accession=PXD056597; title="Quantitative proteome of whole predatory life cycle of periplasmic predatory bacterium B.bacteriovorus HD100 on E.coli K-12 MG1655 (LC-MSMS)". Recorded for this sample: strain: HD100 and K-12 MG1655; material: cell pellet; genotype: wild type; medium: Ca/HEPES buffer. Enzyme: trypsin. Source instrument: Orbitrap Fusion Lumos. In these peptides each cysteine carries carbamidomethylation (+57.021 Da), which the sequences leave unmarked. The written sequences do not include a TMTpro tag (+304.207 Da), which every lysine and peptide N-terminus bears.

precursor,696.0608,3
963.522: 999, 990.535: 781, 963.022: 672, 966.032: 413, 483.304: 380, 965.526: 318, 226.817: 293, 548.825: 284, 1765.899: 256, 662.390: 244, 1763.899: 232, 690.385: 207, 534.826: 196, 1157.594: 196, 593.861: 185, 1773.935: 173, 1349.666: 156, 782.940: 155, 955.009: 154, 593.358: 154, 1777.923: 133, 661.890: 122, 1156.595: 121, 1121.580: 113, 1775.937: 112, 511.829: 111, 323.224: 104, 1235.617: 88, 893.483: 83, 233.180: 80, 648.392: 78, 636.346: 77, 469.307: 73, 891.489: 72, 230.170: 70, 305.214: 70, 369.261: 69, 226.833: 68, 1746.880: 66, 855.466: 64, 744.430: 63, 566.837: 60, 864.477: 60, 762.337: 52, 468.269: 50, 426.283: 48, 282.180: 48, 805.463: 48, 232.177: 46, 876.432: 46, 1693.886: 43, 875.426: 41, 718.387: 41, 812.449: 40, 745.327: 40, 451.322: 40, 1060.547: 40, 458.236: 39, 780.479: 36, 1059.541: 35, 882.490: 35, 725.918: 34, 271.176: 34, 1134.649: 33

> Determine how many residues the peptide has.
13 residues long.

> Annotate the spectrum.
636.346	y5
893.483	y8 +GTV
990.535	y9 +P
1121.580	y10 +M
1235.617	y11 +N
1349.666	y12 +N
369.261	b1 2+ +K
426.283	b2 2+ +N
483.304	b3 2+ +N
548.825	b4 2+ +M
725.918	b8 2+
782.940	b9 2+ +N
864.477	b10 2+ +Y
271.176	y2-NH3
718.387	y6-NH3
855.466	b10-H2O 2+
690.385	prec-NH3 3+
305.214	tag ion

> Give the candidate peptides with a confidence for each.
KNNMPGTVNYALR
Confidence: 0.99

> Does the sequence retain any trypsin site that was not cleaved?
Yes; the enzyme missed 1, after K1.